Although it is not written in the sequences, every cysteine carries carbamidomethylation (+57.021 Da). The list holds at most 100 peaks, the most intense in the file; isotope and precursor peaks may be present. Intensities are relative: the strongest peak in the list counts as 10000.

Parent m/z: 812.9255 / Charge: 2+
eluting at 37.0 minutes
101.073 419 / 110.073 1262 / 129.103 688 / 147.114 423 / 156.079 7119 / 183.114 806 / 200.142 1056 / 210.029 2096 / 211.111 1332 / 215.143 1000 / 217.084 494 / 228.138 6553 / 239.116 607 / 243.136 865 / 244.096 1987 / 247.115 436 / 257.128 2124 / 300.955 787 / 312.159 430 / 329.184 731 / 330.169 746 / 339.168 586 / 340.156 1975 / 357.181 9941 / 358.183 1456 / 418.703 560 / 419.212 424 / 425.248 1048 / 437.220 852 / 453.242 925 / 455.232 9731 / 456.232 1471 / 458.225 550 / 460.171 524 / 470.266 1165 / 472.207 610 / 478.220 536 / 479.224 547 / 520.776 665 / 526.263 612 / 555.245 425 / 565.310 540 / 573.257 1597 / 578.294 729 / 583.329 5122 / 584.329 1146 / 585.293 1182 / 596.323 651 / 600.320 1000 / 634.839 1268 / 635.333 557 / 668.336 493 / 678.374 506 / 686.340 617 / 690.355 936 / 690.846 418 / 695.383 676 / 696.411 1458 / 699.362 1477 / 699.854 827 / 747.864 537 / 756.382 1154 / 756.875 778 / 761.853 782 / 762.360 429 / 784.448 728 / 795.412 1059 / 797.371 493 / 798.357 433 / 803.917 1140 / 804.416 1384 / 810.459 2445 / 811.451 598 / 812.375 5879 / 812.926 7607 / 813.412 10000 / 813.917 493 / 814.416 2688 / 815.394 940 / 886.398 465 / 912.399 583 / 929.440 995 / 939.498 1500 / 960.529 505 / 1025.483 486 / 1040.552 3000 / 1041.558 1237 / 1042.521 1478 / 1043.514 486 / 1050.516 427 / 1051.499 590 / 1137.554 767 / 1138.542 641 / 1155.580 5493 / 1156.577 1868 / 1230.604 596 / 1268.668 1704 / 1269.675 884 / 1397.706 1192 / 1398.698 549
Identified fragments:
mz,ion
156.079,y(1) +H
257.128,y(2) +T
455.232,y(4) +PT
583.329,y(5) +K
696.411,y(6) +I
810.459,y(7) +N
939.498,y(8) +E
1040.552,y(9) +T
520.776,y(9)++
1155.580,y(10) +D
578.294,y(10)++
1268.668,y(11) +L
634.839,y(11)++
1397.706,y(12) +E
699.362,y(12)++
756.382,y(13)++ +N
228.138,b(2) +LN
357.181,b(3) +E
470.266,b(4) +L
585.293,b(5) +D
686.340,b(6) +T
815.394,b(7) +E
929.440,b(8) +N
1042.521,b(9) +I
239.116,y(2)-H2O
437.220,y(4)-H2O
565.310,y(5)-H2O
1138.542,y(10)-NH3
690.355,y(12)-H2O++
690.846,y(12)-NH3++
747.864,y(13)-NH3++
211.111,b(2)-NH3
339.168,b(3)-H2O
340.156,b(3)-NH3
453.242,b(4)-NH3
668.336,b(6)-H2O
797.371,b(7)-H2O
798.357,b(7)-NH3
912.399,b(8)-NH3
1025.483,b(9)-NH3
200.142,a(2)
329.184,a(3)
803.917,precursor-H2O++
804.416,precursor-NH3++
812.926,precursor++
215.143,internal-EL-CO
217.084,internal-DT
243.136,internal-EL
244.096,internal-NE
312.159,internal-LDT-H2O
330.169,internal-LDT
460.171,internal-DTEN
472.207,internal-NELD
110.073,immonium H
358.183,b(3) iso1
456.232,y(4) iso1
584.329,y(5) iso1
1041.558,y(9) iso1
1156.577,y(10) iso1
1269.675,y(11) iso1
Matches:
* LNELDTENIKPTTH (confidence 99%)
Chemical formula: C69H113N19O26
Calculated monoisotopic mass: 1623.8104 Da
Precursor mass error: +16.0 ppm
Explained intensity: 71%
Bonds covered: 12 of 13
Observed mass: 1623.836 Da
Specificity: one end was not made by the enzyme
Order taken from the database: P11-T12

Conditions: Conditions of this sample: material: bacterial cells; medium: meat simulation medium; time: exponential growth phase. Cleavage enzyme: trypsin. Fragmentation: HCD; instrument: Q Exactive HF-X.